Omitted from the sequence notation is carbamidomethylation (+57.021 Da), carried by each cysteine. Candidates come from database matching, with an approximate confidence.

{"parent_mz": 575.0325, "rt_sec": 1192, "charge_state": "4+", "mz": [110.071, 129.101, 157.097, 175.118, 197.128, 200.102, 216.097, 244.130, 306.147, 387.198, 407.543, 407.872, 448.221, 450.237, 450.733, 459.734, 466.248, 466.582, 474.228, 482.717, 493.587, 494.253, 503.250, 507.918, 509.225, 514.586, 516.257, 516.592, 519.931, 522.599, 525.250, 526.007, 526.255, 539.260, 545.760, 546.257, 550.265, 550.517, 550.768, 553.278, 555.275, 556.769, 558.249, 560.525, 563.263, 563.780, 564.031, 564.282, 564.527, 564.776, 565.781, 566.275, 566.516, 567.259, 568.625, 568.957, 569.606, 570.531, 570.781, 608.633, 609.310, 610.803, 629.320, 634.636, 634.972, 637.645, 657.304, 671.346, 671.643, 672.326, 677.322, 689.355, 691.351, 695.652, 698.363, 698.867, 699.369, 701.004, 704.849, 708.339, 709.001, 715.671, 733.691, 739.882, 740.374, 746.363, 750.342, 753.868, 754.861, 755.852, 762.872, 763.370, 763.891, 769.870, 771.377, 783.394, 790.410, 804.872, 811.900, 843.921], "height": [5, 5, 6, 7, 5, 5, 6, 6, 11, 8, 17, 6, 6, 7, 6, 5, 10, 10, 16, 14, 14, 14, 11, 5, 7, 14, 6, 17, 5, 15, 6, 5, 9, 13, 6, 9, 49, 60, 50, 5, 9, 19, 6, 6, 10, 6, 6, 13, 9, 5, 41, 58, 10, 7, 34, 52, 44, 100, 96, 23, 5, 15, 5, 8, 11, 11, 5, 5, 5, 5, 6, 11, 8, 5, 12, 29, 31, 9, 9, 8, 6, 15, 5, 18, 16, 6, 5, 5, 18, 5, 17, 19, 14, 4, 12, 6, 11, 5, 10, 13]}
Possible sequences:
1. VPAQCTVPSHPQSTPVHSPDR (prob. 95%)
Modified residues: only the fixed ones
Molecular formula: C97H153N31O32S
Calculated monoisotopic mass: 2296.1019 Da
Matched intensity: 43%
Order not shown by the fragments: C5-T6, P8-H10, P11-V16, P19-D20
Fragment assignments: 110.071 -> Imm-H; 175.118 -> y1; 197.128 -> b2; 306.147 -> y5++; 387.198 -> y3; 407.543 -> y11+++; 474.228 -> y4; 514.586 -> y14+++; 539.260 -> b10++; 550.265 -> y20++++; 550.517 -> y20++++ 13C; 550.768 -> y20++++ 13C2; 553.278 -> y10-H2O++; 570.531 -> precursor-H2O++++; 570.781 -> precursor-NH3++++; 608.633 -> b17+++; 610.803 -> y11++; 634.636 -> y17+++; 634.972 -> y17+++ 13C; 637.645 -> b18+++; 657.304 -> b6; 677.322 -> y18+++; 701.004 -> y19+++; 708.339 -> b20+++; 762.872 -> y14-NH3++; 763.370 -> y14-NH3++ 13C; 771.377 -> y14++; 811.900 -> y15-H2O++; 843.921 -> b16++

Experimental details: Acquired with HCD fragmentation. These are synthetic peptides, not a digest.